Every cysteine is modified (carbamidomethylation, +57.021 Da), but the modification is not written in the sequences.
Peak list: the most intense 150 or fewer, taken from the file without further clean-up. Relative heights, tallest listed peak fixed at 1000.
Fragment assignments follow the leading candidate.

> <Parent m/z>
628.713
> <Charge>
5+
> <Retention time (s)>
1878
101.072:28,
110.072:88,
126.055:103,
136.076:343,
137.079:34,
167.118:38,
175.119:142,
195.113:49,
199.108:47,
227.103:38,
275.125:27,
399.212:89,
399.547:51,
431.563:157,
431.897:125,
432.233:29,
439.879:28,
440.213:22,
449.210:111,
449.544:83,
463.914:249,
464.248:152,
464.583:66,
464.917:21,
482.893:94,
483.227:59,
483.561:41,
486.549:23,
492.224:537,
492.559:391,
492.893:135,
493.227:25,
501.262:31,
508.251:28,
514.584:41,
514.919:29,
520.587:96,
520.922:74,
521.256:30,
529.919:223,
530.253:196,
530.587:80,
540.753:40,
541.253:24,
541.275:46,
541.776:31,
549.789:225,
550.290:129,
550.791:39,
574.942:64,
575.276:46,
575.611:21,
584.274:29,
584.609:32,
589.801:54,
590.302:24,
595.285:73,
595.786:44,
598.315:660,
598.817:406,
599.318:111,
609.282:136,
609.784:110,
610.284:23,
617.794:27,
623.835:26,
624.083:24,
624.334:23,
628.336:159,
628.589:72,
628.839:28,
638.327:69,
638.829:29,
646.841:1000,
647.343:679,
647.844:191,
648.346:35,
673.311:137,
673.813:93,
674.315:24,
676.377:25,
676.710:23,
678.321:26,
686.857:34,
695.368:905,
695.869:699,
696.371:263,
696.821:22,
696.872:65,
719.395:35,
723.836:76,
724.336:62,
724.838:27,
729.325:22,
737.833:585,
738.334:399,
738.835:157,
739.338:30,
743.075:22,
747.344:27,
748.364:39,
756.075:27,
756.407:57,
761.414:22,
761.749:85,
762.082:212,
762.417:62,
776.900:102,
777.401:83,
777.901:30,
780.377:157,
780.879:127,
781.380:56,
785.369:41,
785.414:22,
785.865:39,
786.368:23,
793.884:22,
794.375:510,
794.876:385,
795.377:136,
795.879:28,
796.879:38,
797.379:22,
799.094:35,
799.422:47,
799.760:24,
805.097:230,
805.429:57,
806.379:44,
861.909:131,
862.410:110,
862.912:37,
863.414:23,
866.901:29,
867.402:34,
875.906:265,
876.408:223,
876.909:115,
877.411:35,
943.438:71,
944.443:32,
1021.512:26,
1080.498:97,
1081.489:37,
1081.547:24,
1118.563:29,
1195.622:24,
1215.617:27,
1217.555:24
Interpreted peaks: y1 +R 175.119; y6 748.364; y8++ +PR 501.262; y9++ +P 549.789; y10 +P 1195.622; y10++ 598.315; y10+++ 399.212; y11++ +P 646.841; y11+++ 431.563; y12++ +P 695.368; y12+++ 463.914; y13++ +Y 776.900; b6 678.321; b7 +Q 806.379; b8 +H 943.438; b9 +H 1080.498; b9++ 540.753; b10 +H 1217.555; b10++ 609.282; b11++ +Q 673.311; b11+++ 449.210; b12++ +E 737.833; b12+++ 492.224; b13++ +L 794.375; b13+++ 529.919; b14++ +Y 875.906; b14+++ 584.274; y9-NH3 1081.547; y9-NH3++ 541.275; y10-NH3++ 589.801; y11-NH3++ 638.327; y12-NH3++ 686.857; y17-H2O++ 1021.512; b12-NH3++ 729.325; b13-H2O++ 785.369; b14-H2O++ 866.901; internal-PP-CO 167.118; internal-PP 195.113; internal-PE-CO 199.108; internal-PE 227.103; internal-HH 275.125; internal-HQEL 508.251; imm(Q) 101.072; imm(H) 110.072; imm(Y) 136.076; imm(Y) 13C 137.079; y10+++ 13C 399.547; y11+++ 13C 431.897; y11+++ 13C2 432.233; b11+++ 13C 449.544; y12+++ 13C 464.248; y12+++ 13C2 464.583; y12+++ 13C3 464.917; b12+++ 13C 492.559; b12+++ 13C2 492.893; b12+++ 13C3 493.227; b13+++ 13C 530.253; b13+++ 13C2 530.587; b9++ 13C 541.253; y9-NH3++ 13C 541.776; y9++ 13C 550.290; y9++ 13C2 550.791; b14+++ 13C 584.609; y10-NH3++ 13C 590.302; y10++ 13C 598.817; y10++ 13C2 599.318; b10++ 13C 609.784; b10++ 13C2 610.284; y11-NH3++ 13C 638.829; y11++ 13C 647.343; y11++ 13C2 647.844; y11++ 13C3 648.346; b11++ 13C 673.813; b11++ 13C2 674.315; y12++ 13C 695.869; y12++ 13C2 696.371; y12++ 13C3 696.872; b12++ 13C 738.334; b12++ 13C2 738.835; b12++ 13C3 739.338; y13++ 13C 777.401; y13++ 13C2 777.901; b13-H2O++ 13C 785.865; b13-H2O++ 13C2 786.368; b13++ 13C 794.876; b13++ 13C2 795.377; b13++ 13C3 795.879; b14-H2O++ 13C 867.402; b14++ 13C 876.408; b14++ 13C2 876.909; b14++ 13C3 877.411; b8 13C 944.443
Leading candidate: TRESGFQHHHQELYPPPPPRPSYPER
Match confidence: 0.99
Mods: none
Elemental formula: C141H203N43O40
Explained intensity: 81%
Protein match: Homeobox protein Hox-C4 (HOXC4, P09017)
Residues: 40-65
Observed mass: 3138.529 Da

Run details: The origin of the sample is Homo sapiens. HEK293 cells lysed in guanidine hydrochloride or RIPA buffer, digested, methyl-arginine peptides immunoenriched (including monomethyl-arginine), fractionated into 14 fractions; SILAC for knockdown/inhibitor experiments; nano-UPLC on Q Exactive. Conditions of this sample: strain: HEK293; material: cells; fraction: 04. Peptides were produced with trypsin as the protease. Ion dissociation was performed by HCD.